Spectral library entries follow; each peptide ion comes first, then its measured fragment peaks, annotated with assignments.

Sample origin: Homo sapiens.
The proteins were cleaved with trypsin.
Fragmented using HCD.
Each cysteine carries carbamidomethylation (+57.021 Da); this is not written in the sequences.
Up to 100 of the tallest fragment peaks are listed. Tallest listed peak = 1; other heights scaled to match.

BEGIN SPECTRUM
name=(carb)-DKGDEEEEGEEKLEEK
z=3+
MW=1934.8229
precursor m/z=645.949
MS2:
147.1129;0.363 y1 / 159.0402;0.036 b1 / 187.0712;0.061 int EG / 195.1133;0.037 / 209.0915;0.141 / 226.1185;0.411 / 231.0974;0.038 int EE-CO / 234.1447;0.073
240.1343;0.207 / 241.0817;0.152 int EE-H2O / 244.1292;0.166 / 252.0978;0.081 / 258.1449;0.515 y2-H2O / 259.0925;0.179 int EE / 269.1254;0.042 b2-H2O / 275.1691;0.058
276.1544;0.463 y2 / 298.1049;0.041 int EEG-H2O / 301.1508;0.050 int KGD / 302.0984;0.051 int GDE / 309.1233;0.040 / 316.1152;0.043 int EEG / 331.1606;0.060 / 348.1864;0.049
379.2079;0.060 y6-H2O++ / 387.1875;0.063 y3-H2O / 388.2130;0.078 y6++ / 405.1966;0.075 y3 / 459.1812;0.068 b4 / 481.2465;0.329 y8++ / 500.2730;0.045 y4-H2O / 518.2817;0.325 y4
527.2172;0.069 / 536.7590;0.152 y9-H2O++ / 545.7672;0.196 y9++ / 553.1968;0.061 / 556.1816;0.043 / 559.2373;0.044 / 587.5986;0.077 / 588.2317;0.064 b5
593.2731;0.212 y15+++ / 593.6055;0.573 / 601.2803;0.058 y10-H2O++ / 625.6088;0.077 / 625.9401;0.227 / 629.3166;0.053 / 631.6135;0.709 / 634.2703;0.179
634.9379;0.053 / 637.3297;0.060 / 638.3391;0.073 / 638.8266;0.140 / 639.9432;0.080 precursor-H2O+++ / 640.2741;0.404 precursor-NH3+++ / 640.6069;0.518 precursor-NH3+++ M+1 / 658.3443;0.048
665.8076;0.070 y11-H2O++ / 674.2596;0.068 / 674.8060;0.072 y11++ / 680.7597;0.048 / 686.3260;0.058 / 687.3124;0.048 / 688.2753;0.132 / 700.2552;0.056
704.6096;0.044 / 717.2709;0.137 b6 / 730.3217;0.068 y12-H2O++ / 739.3320;0.168 y12++ / 775.4197;0.409 y6 / 796.8414;0.066 y13++ / 797.3539;0.183 / 800.3301;0.051
803.3085;0.170 / 815.3741;0.207 / 816.3621;0.169 y14-H2O++ / 816.8484;0.139 y14-NH3++ / 825.3533;1.000 y14++ / 833.4139;0.320 / 846.3087;0.070 b7 / 904.4570;0.147 y7
916.4504;0.273 / 918.4896;0.067 / 943.4717;0.069 y8-H2O / 944.4272;0.074 / 946.4987;0.316 / 959.3275;0.059 / 961.4865;0.654 y8 / 1016.5221;0.151
1060.5479;0.262 / 1072.5063;0.062 y9-H2O / 1073.4907;0.050 y9-NH3 / 1090.5156;0.316 y9 / 1147.5773;0.143 / 1219.5741;0.147 y10 / 1246.5206;0.061 / 1247.4587;0.072
1291.4497;0.052 / 1374.5632;0.054 / 1375.5511;0.070 / 1941.2734;0.055
END SPECTRUM
Match probability: 99%

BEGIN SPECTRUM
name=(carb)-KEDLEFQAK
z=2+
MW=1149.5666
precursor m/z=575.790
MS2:
84.0449;0.156 immonium E-H2O / 84.0813;0.601 immonium K-NH3 / 86.0969;0.240 immonium L/I / 88.0400;0.017 immonium D / 101.0714;0.105 immonium Q / 101.1078;0.039 immonium K / 102.0553;0.085 immonium E / 104.0532;0.018
110.0716;0.148 / 120.0810;0.219 immonium F / 127.0870;0.017 / 129.1025;1.000 y1-H2O / 130.0865;0.239 y1-NH3 / 136.0764;0.070 / 147.1130;0.353 y1 / 155.0817;0.292
172.1082;0.048 b1 / 173.1287;0.031 / 175.1189;0.030 / 195.1132;0.036 / 200.1038;0.017 int QA / 200.1397;0.061 y2-H2O / 201.1239;0.066 y2-NH3 / 213.1237;0.046
218.1502;0.342 y2 / 229.1177;0.028 int DL / 238.1178;0.067 / 240.1346;0.063 / 243.1344;0.030 int LE / 245.0766;0.018 int ED / 256.1297;0.017 b4-H2O++ / 258.1445;0.063
259.1087;0.015 / 266.1138;0.091 / 276.1334;0.086 int FQ / 283.1402;0.033 b2-H2O / 284.1240;0.082 b2-NH3 / 301.1508;0.042 b2 / 327.1665;0.043 / 328.1986;0.075 y3-H2O
329.1808;0.105 y3-NH3 / 335.1353;0.127 / 346.2090;0.111 y3 / 347.1706;0.038 int FQA / 358.1621;0.065 int EDL / 363.1298;0.136 / 381.1405;0.167 / 387.1664;0.047 int EFQ-H2O
399.1510;0.298 b3-NH3 / 405.1771;0.043 int EFQ / 416.1786;0.016 b3 / 450.0022;0.019 / 453.9087;0.057 / 454.2471;0.039 / 466.2300;0.041 / 469.1956;0.030
469.2590;0.017 / 476.2152;0.044 int EFQA / 484.2430;0.089 / 487.2073;0.034 int EDLE / 490.7629;0.065 / 492.1735;0.033 / 493.2772;0.376 y4 / 494.2228;0.051 b8-NH3++
494.2874;0.084 / 510.1842;0.081 / 512.2330;0.080 b4-NH3 / 527.2904;0.019 / 543.7455;0.015 / 545.7750;0.076 / 554.2890;0.244 / 558.2719;0.052
558.7693;0.053 / 567.2774;0.693 precursor-NH3++ / 570.6161;0.038 / 570.9468;0.018 / 589.2991;0.040 / 602.6516;0.018 / 604.3050;0.072 y5-H2O / 605.2999;0.038 y5-NH3
615.2990;0.042 / 622.3198;0.363 y5 / 623.3336;0.101 / 625.2861;0.018 / 631.8295;0.056 / 641.2752;0.089 b5-NH3 / 673.8118;0.025 / 718.3776;0.031 y6-NH3
723.6976;0.030 / 735.4050;0.389 y6 / 751.4176;0.032 / 751.9094;0.036 / 760.3504;0.039 / 788.3477;0.077 b6-NH3 / 805.3720;0.077 b6 / 850.4317;0.290 y7
916.4056;0.019 b7-NH3 / 961.4627;0.066 y8-H2O / 979.4739;0.283 y8 / 987.4381;0.018 b8-NH3
END SPECTRUM
Match probability: 99%

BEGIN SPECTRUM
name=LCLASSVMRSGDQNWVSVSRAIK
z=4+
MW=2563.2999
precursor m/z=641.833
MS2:
183.1149;0.025 / 185.1288;0.054 int LA / 201.1255;0.028 / 207.0769;0.042 / 246.1273;0.257 a2 / 257.0953;0.118 / 274.1218;0.443 b2 / 296.1967;0.072
345.1591;0.073 int CLA / 380.7366;0.039 y7++ / 387.2078;0.072 b3 / 389.1820;0.038 / 430.2684;0.035 y8++ / 523.3132;0.026 y9++ / 529.3051;0.057 / 572.3174;0.035
574.3699;0.086 y5 / 586.3707;0.058 / 613.8145;0.030 / 614.3596;0.027 / 619.3275;0.040 / 621.6669;0.114 / 623.7968;0.032 / 632.3847;0.079
634.3226;0.025 / 638.8271;0.033 / 644.3598;0.024 y11++ / 644.8660;0.024 y11++ M+1 / 646.2957;0.044 / 658.2981;0.025 / 660.2993;0.028 / 661.9819;0.116
673.4382;0.115 y6 / 674.4527;0.039 / 686.3475;0.039 / 702.8450;0.033 / 703.0278;0.060 y19+++ / 703.3544;0.116 / 703.8279;0.040 / 708.3348;0.029
716.8367;0.034 / 721.0338;0.035 / 726.7079;0.188 y20+++ / 731.4523;0.047 / 742.4663;0.036 y7-H2O / 743.4491;0.051 y7-NH3 / 745.4037;0.030 / 747.3807;0.082
758.7339;0.036 / 760.4689;1.000 y7 / 760.8408;0.032 / 764.4039;0.250 y21+++ / 779.4191;0.050 / 780.4199;0.068 / 784.9363;0.024 / 786.4011;0.053
787.4023;0.080 / 789.3174;0.033 / 799.4255;0.043 / 812.0764;0.025 / 817.7501;0.068 y22+++ / 820.3531;0.037 / 859.5374;0.462 y8 / 891.4008;0.051
898.4963;0.026 / 901.4783;0.034 / 917.4739;0.052 y16++ / 918.4631;0.032 / 934.4692;0.035 / 947.4994;0.109 / 948.4763;0.039 / 965.4949;0.047
966.4968;0.104 / 975.4257;0.039 / 981.4844;0.034 / 984.4066;0.039 / 1002.5062;0.045 / 1004.4869;0.067 / 1010.5273;0.068 y18++ / 1016.5085;0.038
1017.0119;0.062 / 1019.4603;0.043 / 1045.6289;0.083 y9 / 1046.0389;0.041 / 1054.0413;0.169 y19++ / 1060.5718;0.040 / 1062.4641;0.078 / 1073.0470;0.035
1081.0581;0.051 y20-NH3++ / 1081.5464;0.058 / 1089.5590;0.140 y20++ / 1132.5488;0.043 / 1133.5054;0.136 / 1159.6437;0.025 y10 / 1246.5856;0.150 / 1287.7113;0.024 y11
1319.5740;0.032 / 1406.6191;0.029 / 1432.6600;0.025 / 1433.6647;0.028
END SPECTRUM
Match probability: 99%

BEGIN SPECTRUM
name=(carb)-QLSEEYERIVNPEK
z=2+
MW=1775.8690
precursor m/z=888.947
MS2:
129.0659;0.049 / 129.1028;0.220 y1-H2O / 130.0867;0.195 y1-NH3 / 136.0761;0.163 immonium Y / 144.0772;0.054 a1 / 147.1128;0.334 y1 / 172.0715;0.508 b1 / 199.1078;0.065 int PE-CO
212.1038;0.045 int NP / 214.1560;0.059 / 217.0815;0.161 int SE / 226.1196;0.038 / 227.1026;0.253 int PE / 233.1649;0.033 / 240.1340;0.053 / 245.0773;0.047
258.1451;0.077 y2-H2O / 259.0935;0.032 int EE / 276.1564;0.044 y2 / 285.1552;0.277 b2 / 314.1714;0.045 / 320.0573;0.034 / 337.1513;0.058 / 341.1448;0.058 int NPE
343.1850;0.033 / 346.1234;0.128 int SEE / 354.1758;0.045 b3-H2O / 355.1989;0.050 y3-H2O / 373.2082;1.000 y3 / 412.3576;0.034 / 412.4121;0.034 / 470.2299;0.100 y4-NH3
487.2518;0.411 y4 / 493.1917;0.065 / 539.3218;0.062 / 539.7418;0.041 b8++ / 586.3191;0.082 y5 / 638.8265;0.043 y10++ / 657.3564;0.072 / 674.8571;0.075
714.4037;0.064 / 726.6982;0.048 / 746.8687;0.052 y12++ / 758.3676;0.054 / 766.3765;0.051 / 803.4075;0.206 y13++ / 839.9948;0.058 / 850.4195;0.049
855.5164;0.052 y7 / 857.4293;0.076 / 858.9279;0.202 / 859.4431;0.265 / 867.4362;0.451 / 867.9419;0.638 / 871.2479;0.048 / 871.4224;0.045
877.4719;0.057 / 880.4310;0.716 precursor-NH3++ / 883.4170;0.051 / 886.4537;0.060 / 891.4322;0.061 / 895.4418;0.058 / 905.4588;0.049 / 971.4856;0.596
978.4758;0.071 / 982.7975;0.059 / 1030.5150;0.061 / 1046.0662;0.054 / 1077.6299;0.381 / 1078.4900;0.138 b8 / 1084.5776;0.069 / 1131.5635;0.068
1147.5989;0.182 y9 / 1191.5673;0.076 b9 / 1192.5610;0.131 / 1199.5903;0.071 / 1220.6084;0.060 / 1231.6132;0.061 / 1234.5897;0.068 / 1247.6243;0.072
1273.6088;0.079 b10-NH3 / 1276.6521;0.068 y10 / 1277.6542;0.159 / 1286.6239;0.179 / 1290.6392;0.300 b10 / 1291.6246;0.273 / 1344.6506;0.081 / 1361.6508;0.197
1362.6853;0.124 / 1387.6587;0.257 b11-NH3 / 1388.6715;0.276 y11-NH3 / 1404.6780;0.745 b11 / 1405.6792;0.764 y11 / 1475.7230;0.067 / 1492.7291;0.376 y12 / 1493.7360;0.390 y12 M+1
1605.8059;0.180 y13 / 1606.8147;0.197 y13 M+1 / 1630.7736;0.062 b13 / 1631.7671;0.199
END SPECTRUM
Match probability: 99%

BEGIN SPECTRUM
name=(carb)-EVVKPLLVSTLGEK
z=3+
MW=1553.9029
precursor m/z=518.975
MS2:
110.0720;0.043 / 115.0873;0.053 / 120.0810;0.224 / 129.1023;0.428 y1-H2O / 129.1112;0.017 / 130.0867;0.067 y1-NH3 / 133.0860;0.130 / 143.0819;0.034
145.0608;0.168 a1 / 147.1129;0.114 y1 / 149.0451;0.020 / 165.1026;0.073 / 167.0554;0.060 / 171.1498;0.042 / 173.0558;0.383 b1 / 177.1124;0.053
183.1490;0.061 int PL-CO / 185.1654;0.033 / 195.1227;0.033 / 199.1804;0.253 int LL-CO / 201.1241;0.017 / 211.1444;0.099 int PL / 227.1757;0.069 int LL / 228.1704;0.074 int VK
233.1655;0.033 / 239.1487;0.034 / 240.1345;0.019 / 244.1655;0.061 / 254.1501;0.017 / 258.1453;0.077 y2-H2O / 259.1082;0.020 / 272.1241;0.173 b2
276.1315;0.144 / 276.1566;0.041 y2 / 299.0619;0.290 / 313.1879;0.034 / 324.2279;0.138 int PLL / 333.1770;0.241 y3 / 339.2388;0.122 int KPL / 344.9772;0.040
359.0279;0.038 / 359.1937;0.020 int STLG / 367.2354;0.018 / 371.1896;0.127 b3 / 389.2197;0.040 / 392.2522;0.059 / 407.3018;0.050 / 415.0380;0.054
423.2966;0.045 int PLLV / 438.3088;0.049 int VKPL / 446.2603;0.211 y4 / 452.3232;0.301 int KPLL / 480.3185;0.066 / 490.2878;0.052 / 509.3829;0.018 / 526.8112;0.036
528.8198;0.057 y10++ / 529.3109;0.042 / 534.3668;0.018 / 537.3766;0.085 / 547.3080;0.203 y5 / 551.3926;0.161 / 557.2927;0.017 / 579.3934;0.029
581.2940;0.033 / 581.8357;0.042 / 582.3288;0.063 / 592.8668;0.073 y11++ / 596.3415;0.039 b5 / 598.3217;0.032 / 616.3313;0.047 y6-H2O / 627.3459;0.036
634.3406;1.000 y6 / 648.4083;0.069 / 650.4618;0.214 / 664.3734;0.081 / 666.4176;0.041 / 692.4069;0.046 / 697.3937;0.037 / 701.3988;0.036
709.4243;0.181 b6 / 715.3990;0.040 y7-H2O / 733.4088;0.509 y7 / 740.4301;0.047 / 751.8701;0.061 / 761.4968;0.078 / 765.3965;0.043 / 779.4997;0.069
805.4850;0.028 b7-NH3 / 822.5094;0.092 b7 / 846.4946;0.136 y8 / 868.4929;0.043 / 894.4427;0.054 / 939.5214;0.124 / 959.5808;0.033 y9 / 1020.6111;0.018
1038.6255;0.017 y10-H2O / 1052.6125;0.118 / 1056.6309;0.484 y10 / 1184.7307;0.020 y11
END SPECTRUM
Match probability: 99%